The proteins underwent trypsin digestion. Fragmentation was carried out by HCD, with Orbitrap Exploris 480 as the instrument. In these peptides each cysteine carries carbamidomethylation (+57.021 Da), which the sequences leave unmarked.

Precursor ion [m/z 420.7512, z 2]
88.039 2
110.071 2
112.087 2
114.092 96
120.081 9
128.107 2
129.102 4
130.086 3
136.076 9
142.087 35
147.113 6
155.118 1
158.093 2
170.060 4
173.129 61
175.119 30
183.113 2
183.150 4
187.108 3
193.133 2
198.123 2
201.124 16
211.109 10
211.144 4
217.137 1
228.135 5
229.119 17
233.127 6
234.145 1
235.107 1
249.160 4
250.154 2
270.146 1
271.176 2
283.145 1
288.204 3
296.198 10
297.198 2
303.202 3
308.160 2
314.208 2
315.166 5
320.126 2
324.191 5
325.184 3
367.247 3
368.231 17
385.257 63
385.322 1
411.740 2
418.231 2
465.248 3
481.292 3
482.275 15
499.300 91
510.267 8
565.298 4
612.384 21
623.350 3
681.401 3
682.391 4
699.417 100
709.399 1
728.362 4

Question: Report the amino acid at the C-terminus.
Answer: Arginine (R)

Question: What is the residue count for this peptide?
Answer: 7 residues long.

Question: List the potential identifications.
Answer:
  (ac)-VSLNPIR (99%)

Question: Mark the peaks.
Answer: y6 = 699.417 | a1 = 114.092 | y4 = 499.300 | y3 = 385.257 | b1 = 142.087 | y1 = 175.119 | y5 = 612.384 | b2 = 229.119 | y3-NH3 = 368.231 | a2 = 201.124 | y4-NH3 = 482.275 | b2-H2O = 211.109 | internal-SLN = 315.166 | b3-H2O = 324.191 | internal-LN = 228.135 | internal-PI = 211.144 | internal-PI-CO = 183.150 | y6-NH3 = 682.391 | y2 = 288.204 | y3-H2O = 367.247 | y6-H2O = 681.401 | y4-H2O = 481.292 | y1-NH3 = 158.093 | Imm-R-NH3 = 112.087 | y4 2+ = 250.154 | a3 = 314.208 | y2-NH3 = 271.176

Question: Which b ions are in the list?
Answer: b1 and b2.

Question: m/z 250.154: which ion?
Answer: At m/z 250.154: y4 2+, corresponding to the last 4 residues (NPIR), charge 2+.

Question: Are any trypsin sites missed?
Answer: Missed sites: 0.